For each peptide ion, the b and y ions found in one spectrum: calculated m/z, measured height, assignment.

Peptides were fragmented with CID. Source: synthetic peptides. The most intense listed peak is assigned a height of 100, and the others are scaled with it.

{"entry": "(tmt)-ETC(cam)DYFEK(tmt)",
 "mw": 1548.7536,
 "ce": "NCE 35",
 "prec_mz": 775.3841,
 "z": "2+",
 "mass_to_charge": [359.213, 376.276, 460.260, 505.318, 620.291, 652.387, 735.318, 815.450, 898.381, 930.477, 1045.450, 1090.508, 1174.492, 1191.555],
 "abundance": [16, 23, 6, 12, 6, 17, 100, 97, 15, 11, 12, 11, 26, 25],
 "ann": ["b1", "y1", "b2", "y2", "b3", "y3", "b4", "y4", "b5", "y5", "b6", "y6", "b7", "y7"]}

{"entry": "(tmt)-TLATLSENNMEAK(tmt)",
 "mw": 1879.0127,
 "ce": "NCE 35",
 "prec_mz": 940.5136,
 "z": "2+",
 "mass_to_charge": [331.218, 376.276, 444.302, 447.313, 515.339, 576.355, 616.387, 683.348, 707.396, 729.471, 775.408, 816.503, 821.439, 935.482, 945.545, 1059.588, 1064.524, 1151.556, 1173.631, 1264.641, 1304.672, 1365.688, 1433.714, 1436.725, 1504.751, 1549.809],
 "abundance": [19, 23, 32, 41, 46, 20, 51, 2, 18, 48, 1, 29, 20, 2, 7, 14, 30, 100, 15, 37, 13, 47, 34, 35, 21, 22],
 "ann": ["b1", "y1", "b2", "y2", "b3", "y3", "b4", "y10++", "y4", "b5", "y12++", "b6", "y5", "y6", "b7", "b8", "y7", "y8", "b9", "y9", "b10", "y10", "b11", "y11", "b12", "y12"]}

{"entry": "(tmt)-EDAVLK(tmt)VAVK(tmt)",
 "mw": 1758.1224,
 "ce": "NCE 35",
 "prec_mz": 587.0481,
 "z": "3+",
 "mass_to_charge": [188.642, 359.213, 376.276, 474.240, 475.344, 501.857, 545.277, 546.381, 557.847, 607.381, 607.934, 642.900, 643.452, 644.345, 645.450, 692.434, 700.966, 757.429, 1002.708, 1114.687, 1115.792, 1213.756, 1284.793],
 "abundance": [2, 12, 35, 67, 39, 13, 14, 43, 81, 27, 46, 34, 100, 92, 40, 40, 37, 16, 3, 2, 2, 1, 1],
 "ann": ["y1++", "b1", "y1", "b2", "y2", "y5++", "b3", "y3", "b6++", "b7++", "y7++", "b8++", "y8++", "b4", "y4", "b9++", "y9++", "b5", "y5", "b6", "y6", "b7", "b8"]}

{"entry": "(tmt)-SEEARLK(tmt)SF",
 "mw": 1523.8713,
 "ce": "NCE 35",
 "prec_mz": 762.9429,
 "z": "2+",
 "mass_to_charge": [317.202, 401.716, 440.284, 446.245, 458.258, 475.803, 540.324, 575.287, 604.845, 610.376, 636.887, 646.325, 680.403, 723.460, 802.426, 879.561, 915.510, 950.598, 1079.641, 1208.684, 1272.768],
 "abundance": [14, 4, 2, 44, 3, 55, 50, 87, 10, 32, 78, 20, 92, 63, 28, 11, 12, 100, 33, 13, 1],
 "ann": ["b1", "b5++", "y5++", "b2", "b6++", "y6++", "y7++", "b3", "y8++", "y3", "b7++", "b4", "b8++", "y4", "b5", "y5", "b6", "y6", "y7", "y8", "b7"]}

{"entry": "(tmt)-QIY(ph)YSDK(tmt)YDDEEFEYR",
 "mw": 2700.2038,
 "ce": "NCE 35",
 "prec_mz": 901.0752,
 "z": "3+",
 "mass_to_charge": [338.182, 358.229, 467.225, 471.313, 614.293, 714.343, 718.865, 743.336, 800.397, 811.880, 857.910, 869.394, 872.378, 877.406, 912.910, 915.424, 964.438, 979.945, 987.405, 994.442, 1044.466, 1079.465, 1102.432, 1115.956, 1118.000, 1172.498, 1182.522, 1264.053, 1265.496],
 "abundance": [19, 8, 1, 5, 12, 4, 12, 10, 8, 100, 40, 50, 42, 7, 3, 39, 2, 14, 30, 4, 18, 44, 6, 10, 10, 15, 52, 9, 8],
 "ann": ["y2", "b1", "y3", "b2", "y4", "b3", "b7++", "y5", "b8++", "y10++", "b9++", "y11++", "y6", "b4", "y12++", "b10++", "b5", "b11++", "y7", "y13++", "b12++", "b6", "y8", "y14++", "b13++", "y15++", "b14++", "b15++", "y9"]}

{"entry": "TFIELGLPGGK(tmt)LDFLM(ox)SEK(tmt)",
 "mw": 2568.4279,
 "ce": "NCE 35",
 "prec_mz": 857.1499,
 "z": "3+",
 "mass_to_charge": [376.276, 491.250, 505.318, 592.350, 604.334, 661.356, 728.442, 739.386, 774.440, 785.956, 792.957, 821.468, 849.979, 898.505, 955.047, 983.558, 985.535, 999.538, 1040.100, 1104.621, 1114.565],
 "abundance": [4, 3, 1, 4, 4, 5, 2, 5, 25, 2, 2, 2, 1, 100, 6, 24, 3, 3, 5, 3, 2],
 "ann": ["y1", "b4", "y2", "y3", "b5", "b6", "b12++", "y4", "b7", "b13++", "y9++", "y10++", "y11++", "y12++", "y13++", "y14++", "b10", "y6", "y15++", "y16++", "y7"]}